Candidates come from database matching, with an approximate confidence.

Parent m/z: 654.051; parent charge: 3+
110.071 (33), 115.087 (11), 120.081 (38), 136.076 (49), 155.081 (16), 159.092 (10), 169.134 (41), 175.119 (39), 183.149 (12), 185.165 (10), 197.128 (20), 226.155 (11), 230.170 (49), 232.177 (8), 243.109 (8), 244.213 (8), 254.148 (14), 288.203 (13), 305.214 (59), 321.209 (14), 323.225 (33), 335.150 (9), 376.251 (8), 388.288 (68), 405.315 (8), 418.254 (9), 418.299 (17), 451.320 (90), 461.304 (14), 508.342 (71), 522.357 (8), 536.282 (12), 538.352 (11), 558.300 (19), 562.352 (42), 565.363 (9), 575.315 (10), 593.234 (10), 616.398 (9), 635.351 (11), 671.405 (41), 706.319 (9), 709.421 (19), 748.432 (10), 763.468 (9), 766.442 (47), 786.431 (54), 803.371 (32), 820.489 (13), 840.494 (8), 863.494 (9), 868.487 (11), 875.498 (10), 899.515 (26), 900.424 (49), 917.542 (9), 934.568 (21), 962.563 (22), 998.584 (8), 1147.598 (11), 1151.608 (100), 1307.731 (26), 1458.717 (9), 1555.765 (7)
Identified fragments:
* 451.320 = y1
* 508.342 = y2
* 305.214 = intact tag
* 786.431 = y4
* 136.076 = imm. Y
* 766.442 = b4
* 562.352 = b2
* 671.405 = y3
* 120.081 = imm. F
* 899.515 = y5
* 962.563 = b6
* 934.568 = a6
* 709.421 = b3
* 254.148 = int. GPV
* 748.432 = b4-H2O
* 863.494 = b5
* 998.584 = y6
* 405.315 = a1
Candidate sequences:
- K[TMTpro]EFGPVVIDYGK[TMTpro], 0.99
Matched intensity: 42% | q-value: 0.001 | Protein: Cytoplasmic dynein 1 heavy chain 1 (Dync1h1, Q9JHU4) | Residues: 1098-1109 | Species: Mus musculus | Measured neutral mass: 1959.131 Da | Order not fixed by the main ion series: K1-E2

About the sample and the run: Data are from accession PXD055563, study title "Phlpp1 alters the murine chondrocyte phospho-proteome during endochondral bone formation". The sample derives from Mus musculus. The sample: material: chondrocytes; extract: total protein (unenriched); fraction: 07. Proteolysis was carried out with trypsin. Recorded on Orbitrap Fusion Lumos.